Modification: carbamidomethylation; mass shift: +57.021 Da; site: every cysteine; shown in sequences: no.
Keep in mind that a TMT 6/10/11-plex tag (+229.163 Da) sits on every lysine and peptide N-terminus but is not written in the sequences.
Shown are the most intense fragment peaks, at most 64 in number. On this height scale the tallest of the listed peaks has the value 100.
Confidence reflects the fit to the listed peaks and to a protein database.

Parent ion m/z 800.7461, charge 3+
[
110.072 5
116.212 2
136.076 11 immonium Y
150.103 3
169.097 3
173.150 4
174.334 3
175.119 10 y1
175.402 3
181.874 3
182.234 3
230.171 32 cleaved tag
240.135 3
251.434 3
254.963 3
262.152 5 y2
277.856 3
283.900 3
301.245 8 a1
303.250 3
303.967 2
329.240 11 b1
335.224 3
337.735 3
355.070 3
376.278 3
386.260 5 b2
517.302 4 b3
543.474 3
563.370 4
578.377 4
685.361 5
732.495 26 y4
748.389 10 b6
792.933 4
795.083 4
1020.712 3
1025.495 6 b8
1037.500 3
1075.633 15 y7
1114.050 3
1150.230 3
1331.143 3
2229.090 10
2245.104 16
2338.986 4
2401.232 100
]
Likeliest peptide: VGMGSSYNGQDEVDIKSR
Confidence: 99%
Share of listed intensity explained: 38%
Bond coverage: 9 of 17
Order not shown by the fragments: G4-S6, Y7-N8, G9-D11, E12-D14, I15-K16

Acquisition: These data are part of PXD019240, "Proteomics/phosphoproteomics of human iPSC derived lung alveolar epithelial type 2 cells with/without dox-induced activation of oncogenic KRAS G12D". The biological source of the sample is Homo sapiens. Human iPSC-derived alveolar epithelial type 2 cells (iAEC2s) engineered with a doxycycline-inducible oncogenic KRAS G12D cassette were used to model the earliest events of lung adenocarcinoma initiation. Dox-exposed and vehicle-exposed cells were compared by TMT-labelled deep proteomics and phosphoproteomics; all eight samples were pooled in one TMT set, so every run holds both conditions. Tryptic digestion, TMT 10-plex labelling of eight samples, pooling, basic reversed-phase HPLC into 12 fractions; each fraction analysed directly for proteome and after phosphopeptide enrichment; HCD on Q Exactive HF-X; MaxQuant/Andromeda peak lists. Proteolytic enzyme: trypsin. Tandem mass spectra were obtained on Q Exactive HF-X. The peak lists were processed by MaxQuant, which moves fragments of known charge to their 1+ m/z.